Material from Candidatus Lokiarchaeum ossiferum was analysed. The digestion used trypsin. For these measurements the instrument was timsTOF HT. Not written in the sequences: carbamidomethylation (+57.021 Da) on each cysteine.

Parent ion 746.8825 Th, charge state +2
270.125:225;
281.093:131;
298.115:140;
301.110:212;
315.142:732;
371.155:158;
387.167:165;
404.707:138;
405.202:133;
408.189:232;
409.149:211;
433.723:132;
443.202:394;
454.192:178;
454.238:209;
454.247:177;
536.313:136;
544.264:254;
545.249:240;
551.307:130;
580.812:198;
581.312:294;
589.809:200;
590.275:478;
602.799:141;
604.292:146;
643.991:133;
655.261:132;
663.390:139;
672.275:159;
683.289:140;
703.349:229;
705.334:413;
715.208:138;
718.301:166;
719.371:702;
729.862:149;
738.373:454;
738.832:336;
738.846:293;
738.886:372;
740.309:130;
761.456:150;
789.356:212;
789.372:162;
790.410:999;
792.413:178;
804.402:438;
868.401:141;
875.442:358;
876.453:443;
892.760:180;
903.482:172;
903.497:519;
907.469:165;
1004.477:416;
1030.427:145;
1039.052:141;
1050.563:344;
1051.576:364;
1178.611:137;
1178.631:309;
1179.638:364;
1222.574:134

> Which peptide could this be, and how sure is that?
WQQFIAPTLCTK (confidence 99%)

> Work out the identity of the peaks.
b2-NH3 at 298.115, b2 at 315.142, y3 at 408.189, b3 at 443.202, y10-H2O^2 at 580.812, y10-NH3^2 at 581.312, y10^2 at 589.809, b4 at 590.275, b5 at 703.349, y6 at 719.371, p-NH3^2 at 738.373, y7 at 790.410, y8 at 903.497, y9 at 1050.563, y10 at 1178.631, y10 M+1 at 1179.638

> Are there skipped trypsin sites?
Count: 0.

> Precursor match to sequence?
m/z (calc) = 746.8845; error = -2.7 ppm.

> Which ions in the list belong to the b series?
b2, b3, b4 and b5.

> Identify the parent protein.
CGGC domain-containing protein (NEF87_004706, A0ABY6I0S5), residues 130 to 141.